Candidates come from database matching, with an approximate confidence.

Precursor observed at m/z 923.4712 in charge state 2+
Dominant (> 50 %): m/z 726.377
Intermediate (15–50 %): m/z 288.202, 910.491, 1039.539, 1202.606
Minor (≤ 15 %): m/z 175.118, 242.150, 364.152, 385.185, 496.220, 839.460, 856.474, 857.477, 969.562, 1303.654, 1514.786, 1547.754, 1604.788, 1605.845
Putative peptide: IQGPFTYEALPPEDIR (99%)
PTMs: none; Precursor mass error: -1.6 ppm; Share of listed intensity explained: 86%; Bonds covered: 9 of 15; Source protein: phenylalanine--tRNA ligase (CHLRE_13g603900v5, A0A2K3D1B0); Protein positions: 179-194; Taxon: Chlamydomonas reinhardtii; Precursor neutral mass: 1844.928 Da; Stretches of unproven order: I1-Q2, G3-F5, P11-D14
Peak labels: 175.118 (y1), 288.202 (y2), 726.377 (y6), 839.460 (y7), 910.491 (y8), 1039.539 (y9), 1202.606 (y10), 1303.654 (y11), 1604.788 (y14), 242.150 (b2), 364.152 (int YEA)

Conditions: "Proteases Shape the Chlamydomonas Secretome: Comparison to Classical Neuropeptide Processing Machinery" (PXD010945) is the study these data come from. Species of origin: Chlamydomonas reinhardtii. The sample: material: soluble secretome of mating gametes; extract: SDS-PAGE gel slice, tryptic digest. The protease here was trypsin. The data come from Orbitrap Fusion.